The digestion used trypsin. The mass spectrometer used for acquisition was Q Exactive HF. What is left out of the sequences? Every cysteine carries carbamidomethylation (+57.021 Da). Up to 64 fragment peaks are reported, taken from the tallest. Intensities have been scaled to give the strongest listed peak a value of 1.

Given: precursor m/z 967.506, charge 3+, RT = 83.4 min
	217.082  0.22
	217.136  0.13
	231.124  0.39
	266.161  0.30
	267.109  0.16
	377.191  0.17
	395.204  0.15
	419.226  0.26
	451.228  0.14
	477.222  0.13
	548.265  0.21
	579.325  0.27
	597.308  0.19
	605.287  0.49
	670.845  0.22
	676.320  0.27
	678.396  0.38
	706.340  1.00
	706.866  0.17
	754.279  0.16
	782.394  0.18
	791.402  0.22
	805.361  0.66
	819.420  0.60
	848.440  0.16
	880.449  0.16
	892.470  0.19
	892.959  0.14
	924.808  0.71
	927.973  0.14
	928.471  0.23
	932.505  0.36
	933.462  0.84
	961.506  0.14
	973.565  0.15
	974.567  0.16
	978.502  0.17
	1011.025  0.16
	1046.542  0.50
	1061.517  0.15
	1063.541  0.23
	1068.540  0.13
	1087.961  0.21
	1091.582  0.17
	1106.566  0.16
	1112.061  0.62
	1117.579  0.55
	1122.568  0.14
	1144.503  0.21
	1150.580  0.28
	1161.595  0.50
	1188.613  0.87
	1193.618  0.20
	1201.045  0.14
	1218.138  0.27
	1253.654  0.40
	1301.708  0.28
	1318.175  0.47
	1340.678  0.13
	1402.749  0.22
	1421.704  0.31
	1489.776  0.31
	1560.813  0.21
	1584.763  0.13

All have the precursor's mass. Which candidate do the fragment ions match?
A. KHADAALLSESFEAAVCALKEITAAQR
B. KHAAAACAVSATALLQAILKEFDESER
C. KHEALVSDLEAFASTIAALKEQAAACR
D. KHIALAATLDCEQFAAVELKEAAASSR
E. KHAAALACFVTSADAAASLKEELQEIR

Option C. Matched ions (b and y): 2 for A, 4 for B, 31 for C, 4 for D and 3 for E.

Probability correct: 99%
Peak identities:
* 266.161 = b2
* 267.109 = int. HE
* 377.191 = b3-H2O
* 395.204 = b3
* 451.228 = int. HEAL
* 477.222 = y4
* 548.265 = y5
* 579.325 = b5
* 597.308 = b11 2+
* 670.845 = b12 2+
* 676.320 = y6
* 678.396 = b6
* 791.402 = b15-H2O 2+
* 805.361 = y7
* 848.440 = b16-NH3 2+
* 880.449 = b8
* 892.470 = b17 2+
* 924.808 = y26 3+
* 927.973 = b18 2+
* 928.471 = b18 2+ M+1
* 933.462 = y8
* 961.506 = parent-H2O 3+
* 1011.025 = y19 2+
* 1046.542 = y9
* 1068.540 = y20 2+
* 1112.061 = y21 2+
* 1117.579 = y10
* 1122.568 = b10
* 1161.595 = y22 2+
* 1188.613 = y11
* 1193.618 = b11
* 1218.138 = y23 2+
* 1253.654 = y24 2+
* 1301.708 = y12
* 1318.175 = y25 2+
* 1340.678 = b12
* 1402.749 = y13
* 1489.776 = y14
* 1560.813 = y15